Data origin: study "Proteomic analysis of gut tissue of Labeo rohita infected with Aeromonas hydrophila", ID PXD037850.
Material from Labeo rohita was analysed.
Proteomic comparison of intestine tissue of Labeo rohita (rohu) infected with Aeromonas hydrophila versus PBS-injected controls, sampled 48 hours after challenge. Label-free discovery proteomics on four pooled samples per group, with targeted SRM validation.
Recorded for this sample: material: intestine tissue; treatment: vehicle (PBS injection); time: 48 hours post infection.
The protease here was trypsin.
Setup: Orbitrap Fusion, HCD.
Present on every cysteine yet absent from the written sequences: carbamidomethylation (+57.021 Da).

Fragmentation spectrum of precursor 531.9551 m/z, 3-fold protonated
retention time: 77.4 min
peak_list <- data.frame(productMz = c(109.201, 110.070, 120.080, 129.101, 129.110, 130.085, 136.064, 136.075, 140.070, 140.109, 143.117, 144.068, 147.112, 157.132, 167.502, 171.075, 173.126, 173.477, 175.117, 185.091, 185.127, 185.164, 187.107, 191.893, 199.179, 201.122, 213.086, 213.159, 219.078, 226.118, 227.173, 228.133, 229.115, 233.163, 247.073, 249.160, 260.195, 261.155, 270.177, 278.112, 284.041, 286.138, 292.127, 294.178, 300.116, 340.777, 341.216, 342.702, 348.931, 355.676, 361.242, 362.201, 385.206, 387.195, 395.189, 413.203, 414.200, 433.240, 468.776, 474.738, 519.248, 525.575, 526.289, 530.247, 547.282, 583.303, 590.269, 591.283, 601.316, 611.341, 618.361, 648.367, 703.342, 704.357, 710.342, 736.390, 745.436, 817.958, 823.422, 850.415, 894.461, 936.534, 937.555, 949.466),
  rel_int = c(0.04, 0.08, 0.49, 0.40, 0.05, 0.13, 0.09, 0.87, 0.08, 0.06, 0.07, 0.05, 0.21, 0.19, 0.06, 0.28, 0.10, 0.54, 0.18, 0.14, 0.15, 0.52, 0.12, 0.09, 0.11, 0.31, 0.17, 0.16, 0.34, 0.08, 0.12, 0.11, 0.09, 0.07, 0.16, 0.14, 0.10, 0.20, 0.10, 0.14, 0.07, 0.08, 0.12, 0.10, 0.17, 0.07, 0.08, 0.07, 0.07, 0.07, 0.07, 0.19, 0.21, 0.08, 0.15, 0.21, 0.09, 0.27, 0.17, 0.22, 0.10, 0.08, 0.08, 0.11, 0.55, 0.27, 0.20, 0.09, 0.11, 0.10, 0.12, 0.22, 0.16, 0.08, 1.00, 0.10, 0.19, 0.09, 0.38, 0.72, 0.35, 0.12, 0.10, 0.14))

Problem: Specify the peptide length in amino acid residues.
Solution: Residue count: 15.

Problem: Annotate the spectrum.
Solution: 147.11 -> y1; 261.16 -> y2; 362.20 -> y3; 433.24 -> y4; 547.28 -> y5; 710.34 -> y6; 355.68 -> y6²⁺; 823.42 -> y7; 894.46 -> y8; 601.32 -> b6; 129.10 -> y1-H2O; 130.09 -> y1-NH3; 530.25 -> y5-NH3; 213.09 -> b2-H2O; 300.12 -> b3-H2O; 413.20 -> b4-H2O; 526.29 -> b5-H2O; 583.30 -> b6-H2O; 228.13 -> int(GVA); 270.18 -> int(IGV); 341.22 -> int(IGVA); 136.08 -> Y immonium

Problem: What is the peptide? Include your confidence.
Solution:
#1 ETSIIGVALYNATNK - 99%

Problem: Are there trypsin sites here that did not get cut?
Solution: Zero.